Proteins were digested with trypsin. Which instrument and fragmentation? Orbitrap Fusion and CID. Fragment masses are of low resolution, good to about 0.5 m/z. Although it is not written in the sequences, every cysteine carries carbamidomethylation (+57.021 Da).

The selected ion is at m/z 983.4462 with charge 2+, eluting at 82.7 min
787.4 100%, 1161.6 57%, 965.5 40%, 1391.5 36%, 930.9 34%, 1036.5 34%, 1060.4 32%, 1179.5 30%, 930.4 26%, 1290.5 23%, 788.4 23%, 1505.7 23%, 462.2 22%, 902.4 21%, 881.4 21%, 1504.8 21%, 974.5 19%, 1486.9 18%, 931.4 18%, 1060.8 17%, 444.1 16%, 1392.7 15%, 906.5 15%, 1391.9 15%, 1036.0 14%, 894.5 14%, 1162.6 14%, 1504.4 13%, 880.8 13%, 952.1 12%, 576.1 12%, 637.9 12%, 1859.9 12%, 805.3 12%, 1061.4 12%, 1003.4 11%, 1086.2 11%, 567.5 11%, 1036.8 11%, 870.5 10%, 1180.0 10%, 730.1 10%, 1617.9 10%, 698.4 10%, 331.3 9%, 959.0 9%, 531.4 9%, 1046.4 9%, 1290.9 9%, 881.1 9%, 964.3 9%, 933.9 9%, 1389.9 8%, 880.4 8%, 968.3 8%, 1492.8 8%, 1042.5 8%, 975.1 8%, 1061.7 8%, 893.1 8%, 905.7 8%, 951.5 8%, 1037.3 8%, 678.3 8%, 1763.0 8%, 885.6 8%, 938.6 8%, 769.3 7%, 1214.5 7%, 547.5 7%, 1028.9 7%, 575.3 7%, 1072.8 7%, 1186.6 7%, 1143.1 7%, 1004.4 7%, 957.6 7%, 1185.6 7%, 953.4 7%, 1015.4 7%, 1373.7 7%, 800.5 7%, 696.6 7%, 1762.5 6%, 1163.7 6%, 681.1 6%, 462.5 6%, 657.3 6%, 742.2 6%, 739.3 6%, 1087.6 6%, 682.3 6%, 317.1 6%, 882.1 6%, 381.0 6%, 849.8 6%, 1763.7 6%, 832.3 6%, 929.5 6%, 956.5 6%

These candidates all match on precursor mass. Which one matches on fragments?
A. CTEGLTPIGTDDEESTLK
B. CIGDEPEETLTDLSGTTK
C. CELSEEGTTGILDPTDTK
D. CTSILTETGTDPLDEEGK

Option D, CTSILTETGTDPLDEEGK.

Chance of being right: 99%
Matched peaks: y(7) at 787.4, y(8) at 902.4, y(9) at 1003.4, y(10) at 1060.4, y(11) at 1161.6, y(12) at 1290.5, y(13) at 1391.5, y(15) at 1617.9, b(5) at 575.3, b(7) at 805.3, b(8) at 906.5, b(11) at 1179.5, b(16) at 1763.0, y(7)-H2O at 769.3, y(10)-H2O at 1042.5, y(13)-H2O at 1373.7, b(3)-H2O at 331.3, b(10)-H2O at 1046.4, a(5) at 547.5, a(10) at 1036.5, b(4)-H2O or y(4)-H2O at 444.1, y(4) or b(4) at 462.2, y(14) or b(14) at 1504.8, precursor-H2O²⁺ at 974.5, y(7) 13C at 788.4, y(9) 13C at 1004.4, y(11) 13C at 1162.6